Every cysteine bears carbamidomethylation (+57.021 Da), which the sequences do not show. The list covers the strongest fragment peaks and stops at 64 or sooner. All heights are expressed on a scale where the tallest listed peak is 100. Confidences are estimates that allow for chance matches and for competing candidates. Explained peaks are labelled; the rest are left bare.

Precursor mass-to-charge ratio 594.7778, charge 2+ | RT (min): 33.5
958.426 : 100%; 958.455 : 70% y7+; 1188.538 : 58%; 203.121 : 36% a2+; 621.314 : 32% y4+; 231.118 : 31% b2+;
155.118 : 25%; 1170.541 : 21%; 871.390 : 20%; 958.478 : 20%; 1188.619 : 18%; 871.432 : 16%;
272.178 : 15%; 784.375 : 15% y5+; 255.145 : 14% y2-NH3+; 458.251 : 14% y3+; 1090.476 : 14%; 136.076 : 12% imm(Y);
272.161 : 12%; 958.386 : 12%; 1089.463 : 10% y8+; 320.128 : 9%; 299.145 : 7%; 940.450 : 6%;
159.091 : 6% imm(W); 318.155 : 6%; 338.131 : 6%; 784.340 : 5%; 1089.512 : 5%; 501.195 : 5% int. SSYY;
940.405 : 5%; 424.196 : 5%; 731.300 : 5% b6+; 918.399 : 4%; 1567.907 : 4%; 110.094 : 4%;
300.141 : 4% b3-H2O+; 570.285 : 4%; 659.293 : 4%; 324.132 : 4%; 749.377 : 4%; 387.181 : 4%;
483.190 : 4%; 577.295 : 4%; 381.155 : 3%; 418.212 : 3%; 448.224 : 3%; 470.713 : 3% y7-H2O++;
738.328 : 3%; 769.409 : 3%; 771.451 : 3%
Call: VMSSYYWPR
Match probability: 99%
PTMs: none
Theoretical neutral mass: 1187.5434 Da
Error: -1.9 ppm
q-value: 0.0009
Neutral mass: 1187.541 Da
Residues the ladder does not order: W7-R9

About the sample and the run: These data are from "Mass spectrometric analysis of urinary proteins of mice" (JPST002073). The sample derives from Mus musculus. Experimental condition: material: urine. Cleaved with trypsin. What were the spectra measured on? TripleTOF 5600.